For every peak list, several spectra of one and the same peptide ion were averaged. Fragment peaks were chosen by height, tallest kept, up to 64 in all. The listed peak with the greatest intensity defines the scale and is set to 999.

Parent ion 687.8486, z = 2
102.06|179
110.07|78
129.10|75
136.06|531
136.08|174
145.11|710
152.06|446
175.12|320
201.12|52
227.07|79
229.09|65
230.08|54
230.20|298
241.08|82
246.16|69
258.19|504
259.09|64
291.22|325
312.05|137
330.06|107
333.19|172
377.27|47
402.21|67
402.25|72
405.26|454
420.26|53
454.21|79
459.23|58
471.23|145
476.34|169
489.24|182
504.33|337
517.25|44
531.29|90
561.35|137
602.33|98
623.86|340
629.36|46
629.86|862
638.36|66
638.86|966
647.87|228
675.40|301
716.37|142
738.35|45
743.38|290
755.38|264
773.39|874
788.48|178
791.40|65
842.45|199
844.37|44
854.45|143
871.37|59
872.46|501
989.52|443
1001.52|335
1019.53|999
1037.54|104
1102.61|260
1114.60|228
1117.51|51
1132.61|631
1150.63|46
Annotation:
mz,ion
145.11,tag ion
175.12,y(1)
201.12,internal-IS
230.20,a(1)
246.16,y(2)
258.19,b(1)
333.19,y(3)
377.27,a(2)
402.21,y(4)-H3PO4
405.26,b(2)
476.34,a(3)
489.24,y(5)-H3PO4
504.33,b(3)
561.35,b(4)
602.33,y(6)-H3PO4
638.86,p-H3PO4 2+
675.40,b(5)
716.37,y(7)-H3PO4
773.39,y(8)-H3PO4
788.48,b(6)
871.37,y(8)
872.46,y(9)-H3PO4
1019.53,y(10)-H3PO4
1102.61,b(10)-H3PO4
1117.51,y(10)
Match: [+144.1021]-IFVGNISS[+79.9663]SAR (80%); else [+144.1021]-IFVGNISSS[+79.9663]AR (10%); else [+144.1021]-IFVGNIS[+79.9663]SSAR (5%)
The peaks do not settle the modification site.

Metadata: The sample was prepared from Plasmodium falciparum. Spectra were acquired by HCD fragmentation.